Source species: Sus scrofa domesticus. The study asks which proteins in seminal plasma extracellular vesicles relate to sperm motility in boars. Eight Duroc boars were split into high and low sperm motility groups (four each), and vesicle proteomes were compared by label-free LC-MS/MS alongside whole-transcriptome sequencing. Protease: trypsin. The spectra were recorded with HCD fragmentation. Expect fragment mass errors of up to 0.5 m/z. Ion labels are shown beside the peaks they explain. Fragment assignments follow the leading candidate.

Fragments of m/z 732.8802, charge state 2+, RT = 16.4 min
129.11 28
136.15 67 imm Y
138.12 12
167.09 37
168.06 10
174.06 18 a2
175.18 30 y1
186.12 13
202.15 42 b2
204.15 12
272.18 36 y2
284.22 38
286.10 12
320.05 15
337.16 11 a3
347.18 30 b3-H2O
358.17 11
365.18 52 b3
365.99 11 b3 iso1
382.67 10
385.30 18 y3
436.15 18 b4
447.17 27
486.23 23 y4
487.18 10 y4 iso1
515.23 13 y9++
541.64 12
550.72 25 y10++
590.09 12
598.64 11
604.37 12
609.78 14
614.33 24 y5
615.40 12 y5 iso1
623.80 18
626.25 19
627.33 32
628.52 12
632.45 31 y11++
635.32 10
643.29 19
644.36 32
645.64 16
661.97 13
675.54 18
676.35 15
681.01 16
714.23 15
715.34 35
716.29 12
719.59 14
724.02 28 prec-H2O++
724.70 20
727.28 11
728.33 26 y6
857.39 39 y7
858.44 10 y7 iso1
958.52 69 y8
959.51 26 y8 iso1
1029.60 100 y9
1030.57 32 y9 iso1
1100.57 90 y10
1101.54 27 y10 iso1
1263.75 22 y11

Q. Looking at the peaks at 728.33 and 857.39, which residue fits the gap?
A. For a gap of 129.06, the match is glutamate (E), with residue mass 129.04.

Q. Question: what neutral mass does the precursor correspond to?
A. 1463.746 Da. Working: subtract the proton mass 1.00728 from the m/z, then multiply by 2.

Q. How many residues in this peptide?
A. Number of residues: 13.

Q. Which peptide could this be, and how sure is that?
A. NSYAATENKTLPR
Match probability: 0.99
Lower-ranked matches: none found

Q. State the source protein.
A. BAR/IMD domain-containing adapter protein 2 (BAIAP2, A0A8D1ZMC7), residues 352 to 364 (other genes whose proteins hold it: 4).

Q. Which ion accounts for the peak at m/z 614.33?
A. The peak at m/z 614.33 is y5: the last 5 residues (KTLPR), charge 1+.

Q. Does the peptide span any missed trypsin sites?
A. 1 missed: after K9.